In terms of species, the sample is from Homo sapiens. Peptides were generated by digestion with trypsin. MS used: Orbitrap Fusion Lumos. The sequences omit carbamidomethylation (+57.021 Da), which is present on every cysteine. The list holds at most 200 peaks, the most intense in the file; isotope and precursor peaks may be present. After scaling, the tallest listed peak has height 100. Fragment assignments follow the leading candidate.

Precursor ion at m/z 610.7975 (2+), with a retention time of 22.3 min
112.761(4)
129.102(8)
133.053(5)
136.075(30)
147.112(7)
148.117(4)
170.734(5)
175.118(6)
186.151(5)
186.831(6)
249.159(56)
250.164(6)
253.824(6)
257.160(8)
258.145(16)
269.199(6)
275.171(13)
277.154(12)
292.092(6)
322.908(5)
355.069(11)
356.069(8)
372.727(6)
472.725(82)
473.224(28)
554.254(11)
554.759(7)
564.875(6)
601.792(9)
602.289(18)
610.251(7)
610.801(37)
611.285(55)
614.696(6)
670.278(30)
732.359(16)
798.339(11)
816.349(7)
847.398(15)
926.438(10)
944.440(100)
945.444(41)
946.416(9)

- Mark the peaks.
  y8 at 944.44, y8²⁺ at 472.73, a2 at 249.16, y8 13C at 945.44, prec²⁺ at 610.80, internal PDGRED at 670.28, Y immonium at 136.08, y8²⁺ 13C at 473.22, prec-NH3²⁺ at 602.29, y2-NH3 at 258.15, y6 at 732.36, y7 at 847.40, y2 at 275.17, b2 at 277.15, y9²⁺ at 554.25, y8-H2O at 926.44, prec-H2O²⁺ at 601.79, b8 at 946.42, y1-H2O at 129.10, y2-H2O at 257.16, y1 at 147.11, y9²⁺ 13C at 554.76, a2 13C at 250.16

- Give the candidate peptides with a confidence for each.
  1. IYPDGREDQK, probability 99%

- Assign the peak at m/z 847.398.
  That's y7 at m/z 847.398, in other words the last 7 residues (DGREDQK), charge 1+.

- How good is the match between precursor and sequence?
  The m/z should be 610.7989 in theory, so the error is -2.3 ppm.